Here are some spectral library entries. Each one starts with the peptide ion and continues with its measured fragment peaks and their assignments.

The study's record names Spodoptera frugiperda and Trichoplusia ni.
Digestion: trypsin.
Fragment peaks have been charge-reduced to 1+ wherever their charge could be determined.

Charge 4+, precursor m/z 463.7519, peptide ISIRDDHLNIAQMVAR
<pre>
- 1064.549 -- 100 b9
- 431.087 -- 31
- 1177.636 -- 30 b10
- 476.265 -- 27 y4
- 837.422 -- 25 b7
- 361.027 -- 22
- 345.225 -- 20 y3
- 1149.638 -- 16 a10
- 1036.551 -- 14 a9
- 1248.672 -- 13 b11
- 246.156 -- 13 y2
- 604.325 -- 13 y5
- 587.299 -- 10 y5-NH3
- 175.120 -- 9 y1
- 475.759 -- 9 b8++
- 809.423 -- 7 a7
- 447.120 -- 7
- 343.017 -- 7
- 360.030 -- 7
- 1376.733 -- 5 b12
- 359.029 -- 4
- 229.130 -- 4 y2-NH3
- 1046.536 -- 4 b9-H2O
- 429.088 -- 4
- 476.744 -- 3
- 461.761 -- 3
- 510.270 -- 3
- 342.018 -- 3
- 700.360 -- 3 b6
- 951.500 -- 3
- 187.107 -- 3
- 1132.617 -- 3
- 1265.701 -- 2
- 178.237 -- 2
- 120.081 -- 1
- 580.314 -- 1
- 950.511 -- 1 b8
- 158.092 -- 1 y1-NH3
- 223.064 -- 1
- 203.121 -- 1
</pre>
Conf.: 0.99